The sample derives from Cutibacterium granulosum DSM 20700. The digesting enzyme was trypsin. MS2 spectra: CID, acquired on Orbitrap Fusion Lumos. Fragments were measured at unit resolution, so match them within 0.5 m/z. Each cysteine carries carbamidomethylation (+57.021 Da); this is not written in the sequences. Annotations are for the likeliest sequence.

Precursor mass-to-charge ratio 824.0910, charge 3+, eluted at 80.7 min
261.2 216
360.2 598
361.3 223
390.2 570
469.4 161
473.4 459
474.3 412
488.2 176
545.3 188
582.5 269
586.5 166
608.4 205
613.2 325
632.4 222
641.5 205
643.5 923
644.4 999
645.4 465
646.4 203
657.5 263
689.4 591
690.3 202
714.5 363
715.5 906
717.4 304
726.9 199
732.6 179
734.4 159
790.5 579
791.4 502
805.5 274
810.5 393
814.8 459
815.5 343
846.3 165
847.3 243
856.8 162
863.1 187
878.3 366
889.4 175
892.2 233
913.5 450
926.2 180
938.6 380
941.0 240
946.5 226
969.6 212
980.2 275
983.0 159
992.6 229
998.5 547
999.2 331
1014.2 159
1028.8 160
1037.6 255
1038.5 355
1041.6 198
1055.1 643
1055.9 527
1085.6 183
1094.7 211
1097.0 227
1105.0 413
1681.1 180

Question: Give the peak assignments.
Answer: y3 +NEK (390.2), y5 +EI (632.4), y6 +G (689.4), y7 +T (790.5), y8 +V (889.4), y9 +G (946.5), y14 2+ (717.4), b4 (469.4), b5 +I (582.5), b7 +EV (810.5), b9 +GA (938.6), b10 +V (1037.6), b11 +G (1094.7), b17 (1681.1), y20-H2O 2+ (992.6), y6 isotope (690.3)

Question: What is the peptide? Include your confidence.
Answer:
1. IILEIEVGAVGGEEDGVTGEINEK (confidence 99%)